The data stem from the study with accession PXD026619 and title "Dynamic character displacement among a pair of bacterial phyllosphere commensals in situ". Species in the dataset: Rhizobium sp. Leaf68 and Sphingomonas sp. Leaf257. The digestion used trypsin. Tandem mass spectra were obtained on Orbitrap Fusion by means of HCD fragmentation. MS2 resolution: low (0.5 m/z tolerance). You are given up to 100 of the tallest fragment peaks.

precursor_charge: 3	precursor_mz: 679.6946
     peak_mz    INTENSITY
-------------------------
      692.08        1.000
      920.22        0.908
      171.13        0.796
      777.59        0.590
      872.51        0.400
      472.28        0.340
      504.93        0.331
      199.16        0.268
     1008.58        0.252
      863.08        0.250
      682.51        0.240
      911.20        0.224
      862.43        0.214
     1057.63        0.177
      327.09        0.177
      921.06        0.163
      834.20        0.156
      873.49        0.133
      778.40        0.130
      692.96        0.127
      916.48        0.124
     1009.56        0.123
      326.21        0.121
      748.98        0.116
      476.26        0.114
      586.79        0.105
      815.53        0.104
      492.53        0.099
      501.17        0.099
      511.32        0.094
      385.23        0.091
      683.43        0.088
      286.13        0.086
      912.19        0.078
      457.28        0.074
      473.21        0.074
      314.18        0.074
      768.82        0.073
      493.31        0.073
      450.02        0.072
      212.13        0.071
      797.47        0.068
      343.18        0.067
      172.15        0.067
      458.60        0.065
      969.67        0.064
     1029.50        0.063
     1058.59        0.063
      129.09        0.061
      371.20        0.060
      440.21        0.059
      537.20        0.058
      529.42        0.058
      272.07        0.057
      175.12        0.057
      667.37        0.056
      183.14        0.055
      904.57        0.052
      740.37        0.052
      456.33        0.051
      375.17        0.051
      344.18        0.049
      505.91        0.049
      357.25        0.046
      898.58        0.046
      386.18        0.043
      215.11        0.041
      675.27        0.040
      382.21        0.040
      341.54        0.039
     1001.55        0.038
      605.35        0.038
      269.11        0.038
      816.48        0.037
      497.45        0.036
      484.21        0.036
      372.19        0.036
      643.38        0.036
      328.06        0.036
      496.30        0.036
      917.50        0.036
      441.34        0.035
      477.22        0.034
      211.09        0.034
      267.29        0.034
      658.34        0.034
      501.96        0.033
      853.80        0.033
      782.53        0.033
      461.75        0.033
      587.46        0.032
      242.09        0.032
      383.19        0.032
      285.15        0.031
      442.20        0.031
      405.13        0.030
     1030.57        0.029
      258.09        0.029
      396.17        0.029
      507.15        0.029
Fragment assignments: 171.13 -> a2+ | 175.12 -> y1+ | 199.16 -> b2+ | 286.13 -> a3+ or y2-H2O+ | 314.18 -> b3+ | 371.20 -> b4+ | 405.13 -> y3+ | 476.26 -> y4+ | 477.22 -> y4+ isotope | 484.21 -> b5+ | 529.42 -> y10++ | 586.79 -> y11++ | 605.35 -> y5+ | 643.38 -> y12++ | 692.08 -> y13++ | 748.98 -> y14++ | 777.59 -> y15++ | 797.47 -> y7-H2O+ | 815.53 -> y7+ | 816.48 -> y7+ isotope | 834.20 -> y16++ | 862.43 -> y17++ | 872.51 -> y8+ | 873.49 -> y8+ isotope | 911.20 -> y18-H2O++ | 920.22 -> y18++ | 969.67 -> y19++ | 1057.63 -> y10+ | 1058.59 -> y10+ isotope
First choice: VVDGLGNPIDGKGPIEATER, confident
Mods: none
Share of listed intensity explained: 53%
Cleavages seen: 16 of 19
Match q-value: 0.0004
From protein: ATP synthase subunit alpha (atpA, A0A147HS48)
Position in protein: 107-126
Precursor neutral mass: 2036.062 Da
Order taken from the database: G11-K12, P14-I15, T18-E19